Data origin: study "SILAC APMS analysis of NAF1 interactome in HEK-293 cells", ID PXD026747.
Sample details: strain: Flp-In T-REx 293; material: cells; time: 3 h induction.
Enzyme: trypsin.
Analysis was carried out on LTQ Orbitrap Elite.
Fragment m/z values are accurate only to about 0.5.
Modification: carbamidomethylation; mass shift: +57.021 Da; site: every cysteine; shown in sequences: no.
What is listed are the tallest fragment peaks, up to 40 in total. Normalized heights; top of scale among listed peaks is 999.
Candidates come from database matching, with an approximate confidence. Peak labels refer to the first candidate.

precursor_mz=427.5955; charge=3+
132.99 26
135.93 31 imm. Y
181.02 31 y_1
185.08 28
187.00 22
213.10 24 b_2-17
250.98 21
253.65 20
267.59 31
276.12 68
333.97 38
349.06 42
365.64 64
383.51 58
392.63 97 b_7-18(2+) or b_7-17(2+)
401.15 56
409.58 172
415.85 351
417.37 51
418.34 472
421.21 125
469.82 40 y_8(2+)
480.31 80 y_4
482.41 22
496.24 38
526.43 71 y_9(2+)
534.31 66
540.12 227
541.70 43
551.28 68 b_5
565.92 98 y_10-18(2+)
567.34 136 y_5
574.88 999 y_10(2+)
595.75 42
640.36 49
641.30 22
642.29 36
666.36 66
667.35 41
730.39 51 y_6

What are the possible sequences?
K[Label:2H(4)]PLAHYSSLVR[Label:13C(6)] (secure, 99%)

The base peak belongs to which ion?
It is y_10(2+) at m/z 574.88: the last 10 residues (PLAHYSSLVR), charge 2+.

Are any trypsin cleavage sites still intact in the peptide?
No, none.